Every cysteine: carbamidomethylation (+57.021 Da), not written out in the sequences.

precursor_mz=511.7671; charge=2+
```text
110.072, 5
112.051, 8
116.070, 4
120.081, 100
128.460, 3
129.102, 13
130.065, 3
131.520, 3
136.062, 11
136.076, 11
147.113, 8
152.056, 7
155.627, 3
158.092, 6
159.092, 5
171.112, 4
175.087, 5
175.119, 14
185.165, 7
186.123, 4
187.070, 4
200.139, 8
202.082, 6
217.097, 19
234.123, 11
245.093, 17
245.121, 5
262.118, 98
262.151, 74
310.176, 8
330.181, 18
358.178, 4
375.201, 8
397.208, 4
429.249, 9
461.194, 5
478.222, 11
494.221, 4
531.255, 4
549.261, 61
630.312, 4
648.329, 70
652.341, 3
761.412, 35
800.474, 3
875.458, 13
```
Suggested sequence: FNIVATDSR [high]
Modifications: none
Molecular formula: C44H71N13O15
Mass error: +0.4 ppm
Matched intensity: 74%
Backbone bonds with an ion: 7 of 8
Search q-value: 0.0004
Protein match: Small ribosomal subunit protein bS16 (rpsP, Q1LQE2)
Location: 43-51
Fragment annotation: 120.081 = immonium F, 158.092 = y1-NH3, 171.112 = VA internal, 175.119 = y1, 234.123 = a2, 245.093 = b2-NH3, 245.121 = y2-NH3, 262.118 = b2, 262.151 = y2, 358.178 = b3-NH3, 375.201 = b3, 461.194 = y4-NH3, 478.222 = y4, 531.255 = y5-H2O, 549.261 = y5, 630.312 = y6-H2O, 648.329 = y6, 761.412 = y7, 875.458 = y8

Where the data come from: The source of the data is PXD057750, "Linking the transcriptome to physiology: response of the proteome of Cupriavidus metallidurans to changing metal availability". The sample was obtained from Cupriavidus metallidurans CH34. Conditions of this sample: medium: Tris-buffered mineral salt medium with sodium gluconate. The peptides come from proteins digested with trypsin. Acquisition: HCD on Orbitrap Exploris 480.